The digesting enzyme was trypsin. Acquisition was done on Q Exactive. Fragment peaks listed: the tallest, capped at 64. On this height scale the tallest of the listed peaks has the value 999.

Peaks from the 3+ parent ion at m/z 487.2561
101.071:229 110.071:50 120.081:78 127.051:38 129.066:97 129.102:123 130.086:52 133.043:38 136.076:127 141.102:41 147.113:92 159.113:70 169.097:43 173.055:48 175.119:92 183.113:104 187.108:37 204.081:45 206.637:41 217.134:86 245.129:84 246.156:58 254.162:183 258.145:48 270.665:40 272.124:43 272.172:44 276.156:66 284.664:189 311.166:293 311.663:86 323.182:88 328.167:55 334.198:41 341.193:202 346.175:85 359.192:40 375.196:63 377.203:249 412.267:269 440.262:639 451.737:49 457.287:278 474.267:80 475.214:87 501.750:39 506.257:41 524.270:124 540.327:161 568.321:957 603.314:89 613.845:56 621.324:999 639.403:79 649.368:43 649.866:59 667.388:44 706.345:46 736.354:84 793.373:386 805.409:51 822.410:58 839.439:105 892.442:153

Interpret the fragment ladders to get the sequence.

A neutral mass of 1458.746 Da follows from the precursor at m/z 487.2561 with charge 3+.

y ions in order from the C-terminus, measured from water plus a proton (19.018):
y1 147.113: +128.095 = K
y2 276.156: +129.043 = E
y3 377.203: +101.047 = T
y4 524.270: +147.067 = F
y5 621.324: +97.054 = P
y6 736.354: +115.030 = D
y7 793.373: +57.019 = G
y8 892.442: +99.069 = V
Last y ion to whole peptide (MH+): 567.31 = unidentified residues

b ladder, read from the N-terminal end, beginning with a proton (1.007):
b2 254.162: +253.155 = a gap that fits P + R (order open)
b3 341.193: +87.031 = S
b4 440.262: +99.069 = V
b5 568.321: +128.059 = Q
b6 667.388: +99.067 = V
b8 839.439: +172.051 = a gap that fits D + G (order open)

Putting the steps together: <gap 253.155>SVQVGDPFTEK. This is not a full sequence.

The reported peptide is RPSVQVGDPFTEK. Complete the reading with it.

253.155 Da is RP, whose residues add up to 253.154.
Total: 1458.747 Da calculated, 1458.746 Da from the precursor.

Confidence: confident
What each peak is: 147.11 [y1], 276.16 [y2], 377.20 [y3], 524.27 [y4], 621.32 [y5], 311.17 [y5 2+], 736.35 [y6], 793.37 [y7], 892.44 [y8], 254.16 [b2], 341.19 [b3], 440.26 [b4], 568.32 [b5], 284.66 [b5 2+], 667.39 [b6], 334.20 [b6 2+], 839.44 [b8], 129.10 [y1-H2O], 130.09 [y1-NH3], 258.15 [y2-H2O], 359.19 [y3-H2O], 506.26 [y4-H2O], 603.31 [y5-H2O], 501.75 [y9-H2O 2+], 323.18 [b3-H2O], 822.41 [b8-NH3], 412.27 [a4], 540.33 [a5], 159.11 [internal SV-CO], 169.10 [internal SV-H2O], 173.06 [internal GD], 187.11 [internal SV], 217.13 [internal PF-CO], 245.13 [internal PF], 272.12 [internal VGD], 328.17 [internal PFT-H2O], 346.18 [internal PFT], 101.07 [imm Q], 120.08 [imm F]